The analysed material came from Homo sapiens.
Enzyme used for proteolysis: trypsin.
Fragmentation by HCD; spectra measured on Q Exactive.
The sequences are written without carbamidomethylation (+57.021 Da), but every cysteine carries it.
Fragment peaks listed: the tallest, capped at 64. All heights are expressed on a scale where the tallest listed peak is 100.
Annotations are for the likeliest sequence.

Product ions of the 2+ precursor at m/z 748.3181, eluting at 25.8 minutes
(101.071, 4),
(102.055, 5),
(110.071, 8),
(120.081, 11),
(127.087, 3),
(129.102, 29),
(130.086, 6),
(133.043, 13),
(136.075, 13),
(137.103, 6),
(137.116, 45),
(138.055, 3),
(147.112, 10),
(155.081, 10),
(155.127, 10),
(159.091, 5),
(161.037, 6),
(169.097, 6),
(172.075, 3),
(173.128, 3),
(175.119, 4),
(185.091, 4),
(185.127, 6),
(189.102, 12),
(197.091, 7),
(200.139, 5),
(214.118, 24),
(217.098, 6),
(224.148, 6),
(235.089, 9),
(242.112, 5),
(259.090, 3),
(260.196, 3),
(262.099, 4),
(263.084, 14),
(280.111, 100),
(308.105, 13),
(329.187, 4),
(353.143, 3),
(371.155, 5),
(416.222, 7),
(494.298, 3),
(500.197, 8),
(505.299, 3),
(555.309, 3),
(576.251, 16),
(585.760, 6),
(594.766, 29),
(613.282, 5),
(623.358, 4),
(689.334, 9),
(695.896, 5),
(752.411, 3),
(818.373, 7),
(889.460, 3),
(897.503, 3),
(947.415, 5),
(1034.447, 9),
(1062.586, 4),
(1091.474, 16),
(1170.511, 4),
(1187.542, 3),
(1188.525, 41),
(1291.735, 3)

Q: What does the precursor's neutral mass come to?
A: Multiplying (m/z − 1.00728) by 2 gives a neutral mass of 1494.622 Da.

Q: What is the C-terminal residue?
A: Lysine [K].

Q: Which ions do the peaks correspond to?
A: y_1 +K(+8) 155.13, y_3 +SS 329.19, y_4 +S 416.22, y_5 +C 576.25, y_6 +I 689.33, y_7 +E 818.37, y_8 +E 947.42, y_9 +S 1034.45, y_10 +G 1091.47, y_11 +P 1188.53, y_11++ 594.77, b_2 +CF 308.11, y_1-H2O 137.12, y_2-H2O 224.15, y_11-H2O 1170.51, y_11-H2O++ 585.76, a_1 133.04, a_2 280.11, int PG-CO 127.09, int PG 155.08, int PGS 242.11, int EE 259.09, int PGSE 371.16, int PGSEE 500.20, int PGSEEI 613.28, immonium E 102.06, immonium F 120.08

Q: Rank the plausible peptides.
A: CFPGSEEICSSSK(+8) (prob. 99%)

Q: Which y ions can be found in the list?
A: y1, y3, y4, y5, y6, y7, y8, y9, y10 and y11.

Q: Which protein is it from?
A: Bifunctional 3'-5' exonuclease/ATP-dependent helicase WRN (WRN, Q14191), residues 1374 to 1386.

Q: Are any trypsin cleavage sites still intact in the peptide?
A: None.

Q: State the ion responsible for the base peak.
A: The signal at m/z 280.111 corresponds to a_2, namely the first 2 residues (CF), charge 1+, minus CO.